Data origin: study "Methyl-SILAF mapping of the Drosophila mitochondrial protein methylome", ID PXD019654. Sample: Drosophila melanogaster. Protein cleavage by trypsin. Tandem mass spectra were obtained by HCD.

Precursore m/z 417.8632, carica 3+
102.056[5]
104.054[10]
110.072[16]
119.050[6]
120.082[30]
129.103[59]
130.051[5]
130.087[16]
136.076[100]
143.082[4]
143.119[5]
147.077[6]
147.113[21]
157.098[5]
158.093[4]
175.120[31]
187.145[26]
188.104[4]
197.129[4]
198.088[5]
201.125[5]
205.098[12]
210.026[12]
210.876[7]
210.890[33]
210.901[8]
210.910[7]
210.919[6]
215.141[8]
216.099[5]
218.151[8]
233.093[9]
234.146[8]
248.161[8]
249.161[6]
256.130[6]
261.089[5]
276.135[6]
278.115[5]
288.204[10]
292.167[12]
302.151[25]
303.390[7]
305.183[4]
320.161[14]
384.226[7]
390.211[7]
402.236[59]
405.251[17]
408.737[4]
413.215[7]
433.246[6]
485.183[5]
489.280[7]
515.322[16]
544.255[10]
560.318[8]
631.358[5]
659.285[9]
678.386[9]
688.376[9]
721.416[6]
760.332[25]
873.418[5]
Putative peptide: YNTLTDMHEK
Assignment confidence: 99%
Also possible: -
Mods: none
Elemental formula: C53H82N14O19S
Monoisotopic mass: 1250.5601 Da
Share of listed intensity explained: 36%
Bonds covered: 7 of 9
Neutral mass: 1250.568 Da
Order not fixed by the main ion series: Y1-N2, H8-E9
Interpreted peaks: imm. Y at 136.076, y1-H2O at 129.103, y6 at 760.332, y1 at 147.113, imm. H at 110.072, y1-NH3 at 130.087, imm. M at 104.054, y4 at 544.255, y5 at 659.285, y3 at 413.215, imm. E at 102.056, b2 at 278.115, b2-NH3 at 261.089, y7 at 873.418, int(TDMH) at 485.183